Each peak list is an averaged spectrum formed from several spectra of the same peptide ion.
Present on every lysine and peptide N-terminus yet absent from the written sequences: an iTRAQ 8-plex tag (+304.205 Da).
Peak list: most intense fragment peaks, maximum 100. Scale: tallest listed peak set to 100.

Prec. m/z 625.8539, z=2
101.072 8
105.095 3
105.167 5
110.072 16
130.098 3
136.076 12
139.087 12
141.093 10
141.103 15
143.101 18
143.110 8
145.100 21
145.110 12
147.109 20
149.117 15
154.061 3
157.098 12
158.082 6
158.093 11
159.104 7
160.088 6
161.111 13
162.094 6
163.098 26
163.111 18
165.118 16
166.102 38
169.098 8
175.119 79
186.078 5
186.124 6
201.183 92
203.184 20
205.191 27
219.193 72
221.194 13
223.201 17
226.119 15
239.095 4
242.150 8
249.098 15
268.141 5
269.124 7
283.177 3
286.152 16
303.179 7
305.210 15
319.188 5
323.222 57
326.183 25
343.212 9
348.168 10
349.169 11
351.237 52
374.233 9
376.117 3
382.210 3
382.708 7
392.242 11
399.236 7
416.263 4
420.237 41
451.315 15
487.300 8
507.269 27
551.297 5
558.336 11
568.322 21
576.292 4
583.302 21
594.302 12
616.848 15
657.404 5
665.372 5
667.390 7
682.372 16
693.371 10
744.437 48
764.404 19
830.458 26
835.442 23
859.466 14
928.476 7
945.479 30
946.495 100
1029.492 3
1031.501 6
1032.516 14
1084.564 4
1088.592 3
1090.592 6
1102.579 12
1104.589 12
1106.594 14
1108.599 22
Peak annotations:
175.12	y1 +R
303.18	y2 +Q
416.26	y3 +L
487.30	y4 +A
558.34	y5 +A
657.40	y6 +V
744.44	y7 +S
859.47	y8 +D
392.24	b1 +S
507.27	b2 +D
594.30	b3 +S
693.37	b4 +V
764.40	b5 +A
835.44	b6 +A
158.09	y1-NH3
286.15	y2-NH3
399.24	y3-NH3
576.29	b3-H2O
665.37	a4
616.85	parent-H2O²⁺
242.15	VAA internal
101.07	imm Q
305.21	cleaved tag
Best hit: SDSVAALQR, probability 99%
PTMs: only the fixed ones | Elemental formula: C45[13C]7H91N16[15N]O18 | Calculated mass: 1249.6933 Da | Intensity explained: 23% | Protein match: Copper-exporting P-type ATPase (copA, Q59385) | Protein positions: 653-661 | Species: Escherichia coli | Order not fixed by the main ion series: none

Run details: The biological material was derived from Escherichia coli. Fragmentation by HCD.